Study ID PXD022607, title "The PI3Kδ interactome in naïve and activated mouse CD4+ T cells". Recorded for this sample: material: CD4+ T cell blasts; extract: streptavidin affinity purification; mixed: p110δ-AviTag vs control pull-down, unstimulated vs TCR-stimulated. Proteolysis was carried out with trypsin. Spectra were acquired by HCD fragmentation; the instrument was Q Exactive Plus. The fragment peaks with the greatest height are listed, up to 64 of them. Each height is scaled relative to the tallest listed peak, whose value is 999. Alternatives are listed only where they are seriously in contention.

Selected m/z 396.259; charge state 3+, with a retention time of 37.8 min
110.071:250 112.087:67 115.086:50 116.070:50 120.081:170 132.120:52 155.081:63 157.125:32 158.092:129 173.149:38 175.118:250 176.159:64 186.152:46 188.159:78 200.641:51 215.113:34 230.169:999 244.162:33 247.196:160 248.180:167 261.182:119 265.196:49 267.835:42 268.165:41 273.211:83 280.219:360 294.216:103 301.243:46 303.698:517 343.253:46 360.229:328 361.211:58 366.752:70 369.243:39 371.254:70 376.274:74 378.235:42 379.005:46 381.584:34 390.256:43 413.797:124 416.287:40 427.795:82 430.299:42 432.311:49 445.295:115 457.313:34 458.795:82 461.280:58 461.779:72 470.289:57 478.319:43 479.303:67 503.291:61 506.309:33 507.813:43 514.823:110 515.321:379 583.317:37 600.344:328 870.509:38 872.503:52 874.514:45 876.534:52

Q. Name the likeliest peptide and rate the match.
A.
1. [TMT6plex]-K[TMT6plex]PGLTGR: 99%

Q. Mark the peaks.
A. imm R-NH3 at 112.087, y(1)-NH3 at 158.092, y(1) at 175.118, y(2)-NH3 at 215.113, whole tag at 230.169, b(1)++ at 294.216, b(3)++ at 371.254, precursor-H2O+++ at 390.256, b(4)++ at 427.795, b(5)++ at 478.319, y(5) at 503.291, y(6)-NH3 at 583.317, y(6) at 600.344

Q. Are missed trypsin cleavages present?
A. No, none.

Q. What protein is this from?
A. E3 ubiquitin-protein ligase UBR2 (Ubr2, Q6WKZ8), residues 822 to 828.

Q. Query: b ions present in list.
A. b1, b3, b4 and b5.

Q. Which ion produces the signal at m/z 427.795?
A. The signal at m/z 427.795 corresponds to b(4)++, namely the first 4 residues (KPGL), charge 2+.